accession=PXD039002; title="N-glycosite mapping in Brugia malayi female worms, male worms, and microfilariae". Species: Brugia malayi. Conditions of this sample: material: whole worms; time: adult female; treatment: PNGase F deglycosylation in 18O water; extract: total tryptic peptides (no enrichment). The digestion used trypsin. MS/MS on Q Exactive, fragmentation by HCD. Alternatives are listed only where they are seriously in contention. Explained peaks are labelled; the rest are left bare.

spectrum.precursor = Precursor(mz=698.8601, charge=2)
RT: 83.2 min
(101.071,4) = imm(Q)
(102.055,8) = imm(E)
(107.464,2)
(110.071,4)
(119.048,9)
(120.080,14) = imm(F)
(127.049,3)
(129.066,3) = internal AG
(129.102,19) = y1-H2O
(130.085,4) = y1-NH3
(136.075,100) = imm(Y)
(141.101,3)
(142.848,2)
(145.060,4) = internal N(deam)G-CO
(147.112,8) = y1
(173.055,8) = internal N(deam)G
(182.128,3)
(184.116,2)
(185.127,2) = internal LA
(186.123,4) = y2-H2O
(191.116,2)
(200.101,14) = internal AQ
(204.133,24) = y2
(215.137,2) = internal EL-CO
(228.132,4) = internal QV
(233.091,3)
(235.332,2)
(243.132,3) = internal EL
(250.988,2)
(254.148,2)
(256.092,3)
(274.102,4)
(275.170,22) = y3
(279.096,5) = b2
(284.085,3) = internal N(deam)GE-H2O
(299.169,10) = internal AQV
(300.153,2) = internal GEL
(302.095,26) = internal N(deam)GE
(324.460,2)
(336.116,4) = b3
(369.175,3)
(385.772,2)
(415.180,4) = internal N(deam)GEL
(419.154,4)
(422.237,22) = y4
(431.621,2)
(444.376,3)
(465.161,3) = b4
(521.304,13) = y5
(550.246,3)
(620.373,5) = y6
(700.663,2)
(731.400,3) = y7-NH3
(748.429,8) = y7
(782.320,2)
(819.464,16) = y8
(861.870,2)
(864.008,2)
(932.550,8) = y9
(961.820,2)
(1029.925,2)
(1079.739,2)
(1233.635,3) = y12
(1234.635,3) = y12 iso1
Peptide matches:
1. YN(deam)GELAQVVFAGK, probability 99%
Elemental formula: C64H97N15O20 | Matched intensity: 82% | Order not shown by the fragments: none